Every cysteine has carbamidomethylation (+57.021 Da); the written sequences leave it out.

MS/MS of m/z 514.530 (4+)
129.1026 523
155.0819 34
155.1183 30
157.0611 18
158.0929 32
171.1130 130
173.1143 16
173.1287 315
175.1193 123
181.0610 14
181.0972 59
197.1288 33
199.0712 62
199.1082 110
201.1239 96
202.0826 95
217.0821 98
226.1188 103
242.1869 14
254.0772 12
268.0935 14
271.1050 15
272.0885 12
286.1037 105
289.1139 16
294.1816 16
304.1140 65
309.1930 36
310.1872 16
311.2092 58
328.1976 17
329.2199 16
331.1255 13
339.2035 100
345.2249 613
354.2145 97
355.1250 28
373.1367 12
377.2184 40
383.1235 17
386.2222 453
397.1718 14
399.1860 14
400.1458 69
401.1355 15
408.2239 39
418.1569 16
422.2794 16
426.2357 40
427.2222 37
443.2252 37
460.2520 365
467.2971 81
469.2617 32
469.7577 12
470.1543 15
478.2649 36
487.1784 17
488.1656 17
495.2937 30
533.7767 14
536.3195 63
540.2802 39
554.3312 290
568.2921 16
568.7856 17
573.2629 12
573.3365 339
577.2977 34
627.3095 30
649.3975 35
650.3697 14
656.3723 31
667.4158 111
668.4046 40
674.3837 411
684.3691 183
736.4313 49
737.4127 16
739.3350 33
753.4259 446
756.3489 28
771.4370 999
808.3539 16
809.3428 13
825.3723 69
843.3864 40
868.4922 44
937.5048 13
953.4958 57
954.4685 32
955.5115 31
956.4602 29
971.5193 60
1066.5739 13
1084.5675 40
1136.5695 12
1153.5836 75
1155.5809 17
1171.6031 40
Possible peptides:
* SLKPGALSNSESIPTIDGLR [fairly confident, 90%]
Modifications: none; Calculated mass: 2054.1008 Da; Bond coverage: 14 of 19; Protein match: STAM-binding protein (STAMBP, O95630); Protein positions: 236-255; Protein's organism: Homo sapiens; Measured neutral mass: 2054.091 Da; Order taken from the database: S1-L2, P4-A6, S8-N9, G18-L19
Fragment annotation: {"internal PG": 155.08, "y1-NH3": 158.09, "internal GL": 171.11, "y3^2": 173.11, "a2": 173.13, "y1": 175.12, "internal PT-H2O": 181.10, "internal SE-H2O": 199.07, "internal PT": 199.11, "b2": 201.12, "internal SN": 202.08, "internal SE": 217.08, "internal PGA": 226.12, "internal LK": 242.19, "internal SNS-H2O": 271.11, "internal SES-H2O": 286.10, "internal SNS": 289.11, "internal SES": 304.11, "b3-H2O": 311.21, "y3-NH3": 328.20, "b3": 329.22, "internal NSE": 331.13, "internal PGAL": 339.20, "y3": 345.22, "internal KPGA": 354.21, "y7-H2O^2": 377.22, "y7^2": 386.22, "internal SNSE": 418.16, "b9-NH3^2": 426.24, "internal ESIP": 427.22, "y4-NH3": 443.23, "y4": 460.25, "b10-H2O^2": 469.26, "b10^2": 478.26, "b11-H2O^2": 533.78, "b6-H2O": 536.32, "internal PGALSN": 540.28, "b6": 554.33, "y5": 573.34, "b12-H2O^2": 577.30, "y6-H2O": 656.37, "b7": 667.42, "y6": 674.38, "b8-H2O": 736.43, "y7-H2O": 753.43, "y7": 771.44, "b9": 868.49, "b10-H2O": 937.50, "b11": 1084.57, "b12-H2O": 1153.58, "b12": 1171.60}

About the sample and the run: The sample originates from Homo sapiens. For digestion, trypsin was used. Fragmentation: HCD.